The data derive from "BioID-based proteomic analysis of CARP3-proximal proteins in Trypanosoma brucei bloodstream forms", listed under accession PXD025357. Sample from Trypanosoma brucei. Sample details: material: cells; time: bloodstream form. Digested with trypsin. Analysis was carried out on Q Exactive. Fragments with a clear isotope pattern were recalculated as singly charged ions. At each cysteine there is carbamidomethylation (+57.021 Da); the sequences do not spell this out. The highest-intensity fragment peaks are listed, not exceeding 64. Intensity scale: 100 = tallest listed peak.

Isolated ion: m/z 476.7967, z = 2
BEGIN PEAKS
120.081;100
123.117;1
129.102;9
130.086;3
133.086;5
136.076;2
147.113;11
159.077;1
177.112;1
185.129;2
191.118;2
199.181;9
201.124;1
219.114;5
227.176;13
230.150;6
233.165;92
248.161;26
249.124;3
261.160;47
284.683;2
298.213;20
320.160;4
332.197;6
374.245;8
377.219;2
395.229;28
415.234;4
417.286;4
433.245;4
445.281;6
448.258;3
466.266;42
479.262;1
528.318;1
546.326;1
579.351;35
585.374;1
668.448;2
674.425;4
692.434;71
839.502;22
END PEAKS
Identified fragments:
- 147.113: y1 +K
- 248.161: y2 +T
- 395.229: y3 +F
- 466.266: y4 +A
- 579.351: y5 +I
- 692.434: y6 +L
- 839.502: y7 +F
- 261.160: b2 +LF
- 374.245: b3 +L
- 129.102: y1-H2O
- 130.086: y1-NH3
- 230.150: y2-H2O
- 377.219: y3-H2O
- 448.258: y4-H2O
- 674.425: y6-H2O
- 233.165: a2
- 185.129: IA internal
- 191.118: AF-CO internal
- 199.181: LI-CO internal
- 219.114: AF internal
- 227.176: LI internal
- 249.124: FT internal
- 298.213: LIA internal
- 320.160: AFT internal
- 332.197: IAF internal
- 433.245: IAFT internal
- 445.281: FLIA internal
- 120.081: Imm-F
Ranked matches:
- LFLIAFTK 99%
Elemental formula: C49H77N9O10
Precursor error: -0.5 ppm
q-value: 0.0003
Observed mass: 951.579 Da